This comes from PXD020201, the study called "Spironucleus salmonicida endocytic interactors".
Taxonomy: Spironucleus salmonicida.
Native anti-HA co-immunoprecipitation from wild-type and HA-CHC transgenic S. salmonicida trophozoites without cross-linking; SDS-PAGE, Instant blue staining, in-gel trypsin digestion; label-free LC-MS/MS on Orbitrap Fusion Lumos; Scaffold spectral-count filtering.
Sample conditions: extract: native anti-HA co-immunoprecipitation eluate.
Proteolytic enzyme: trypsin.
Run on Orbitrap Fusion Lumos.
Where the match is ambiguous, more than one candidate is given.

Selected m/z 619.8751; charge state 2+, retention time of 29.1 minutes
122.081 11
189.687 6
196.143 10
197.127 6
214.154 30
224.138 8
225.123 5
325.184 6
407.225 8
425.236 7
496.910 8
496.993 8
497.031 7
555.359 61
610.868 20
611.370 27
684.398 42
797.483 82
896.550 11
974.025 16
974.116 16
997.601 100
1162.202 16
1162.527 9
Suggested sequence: QITVLEPVIAR
Match probability: 0.99
Modifications: none
Formula: C56H99N15O16
Monoisotopic mass: 1237.7394 Da
Mass error: -3.0 ppm
Bonds covered: 5 of 10
Precursor neutral mass: 1237.736 Da
Order taken from the database: Q1-I2, P7-R11
Explained peaks: PV internal at 197.127, a2 at 214.154, b2-H2O at 224.138, b2-NH3 at 225.123, b3-H2O at 325.184, b4-NH3 at 425.236, b5 at 555.359, p-H2O^2 at 610.868, p-NH3^2 at 611.370, b6 at 684.398, y7 at 797.483, y8 at 896.550, y9 at 997.601